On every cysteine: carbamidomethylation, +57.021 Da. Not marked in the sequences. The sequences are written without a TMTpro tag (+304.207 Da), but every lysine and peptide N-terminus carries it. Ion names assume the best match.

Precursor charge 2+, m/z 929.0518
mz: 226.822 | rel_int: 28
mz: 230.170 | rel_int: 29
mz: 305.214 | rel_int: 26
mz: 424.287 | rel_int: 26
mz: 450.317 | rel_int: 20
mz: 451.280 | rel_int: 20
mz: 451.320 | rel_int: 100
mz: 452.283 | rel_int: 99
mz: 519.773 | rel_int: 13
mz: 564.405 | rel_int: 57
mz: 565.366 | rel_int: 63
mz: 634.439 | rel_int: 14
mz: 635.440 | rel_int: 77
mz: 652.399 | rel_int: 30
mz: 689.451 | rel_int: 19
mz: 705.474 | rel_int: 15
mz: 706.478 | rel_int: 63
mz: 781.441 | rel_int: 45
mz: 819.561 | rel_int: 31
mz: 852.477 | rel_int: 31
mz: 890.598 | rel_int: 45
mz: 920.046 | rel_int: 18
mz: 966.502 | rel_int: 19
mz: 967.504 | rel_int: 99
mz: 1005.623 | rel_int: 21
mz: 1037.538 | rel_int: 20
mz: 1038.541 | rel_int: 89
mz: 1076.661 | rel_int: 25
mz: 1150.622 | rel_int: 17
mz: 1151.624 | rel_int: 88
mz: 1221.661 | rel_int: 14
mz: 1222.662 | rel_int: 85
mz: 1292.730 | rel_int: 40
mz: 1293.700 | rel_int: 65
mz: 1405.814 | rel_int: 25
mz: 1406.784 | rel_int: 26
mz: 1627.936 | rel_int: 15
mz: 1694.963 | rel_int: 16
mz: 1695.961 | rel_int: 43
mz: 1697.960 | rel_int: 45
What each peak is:
- 451.320: y1 +K
- 564.405: y2 +L
- 635.440: y3 +A
- 706.478: y4 +A
- 819.561: y5 +L
- 890.598: y6 +A
- 1005.623: y7 +D
- 1076.661: y8 +A
- 1292.730: y10 +SE
- 1405.814: y11 +I
- 452.283: b1 +F
- 565.366: b2 +I
- 652.399: b3 +S
- 781.441: b4 +E
- 852.477: b5 +A
- 967.504: b6 +D
- 1038.541: b7 +A
- 1151.624: b8 +L
- 1222.662: b9 +A
- 1293.700: b10 +A
- 1406.784: b11 +L
- 689.451: y4-NH3
- 424.287: a1
- 920.046: prec-H2O^2
- 305.214: tag ion
Possible sequences: {"FISEADALAALK": "99%"}
Modified residues: only the fixed ones
Formula: C73[13C]14H143N15[15N]4O24
Share of listed intensity explained: 80%
Bond coverage: 11 of 11
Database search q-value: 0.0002
Source protein: Polyribonucleotide nucleotidyltransferase (pnp, Q6MMS2)
Species: Bdellovibrio bacteriovorus
Stretches of unproven order: none

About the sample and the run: The sample was sourced from Bdellovibrio bacteriovorus HD100. Experimental condition: strain: HD100 and K-12 MG1655; material: cell pellet; genotype: wild type; medium: Ca/HEPES buffer. The sample was digested using trypsin. Spectra were acquired on Orbitrap Fusion Lumos.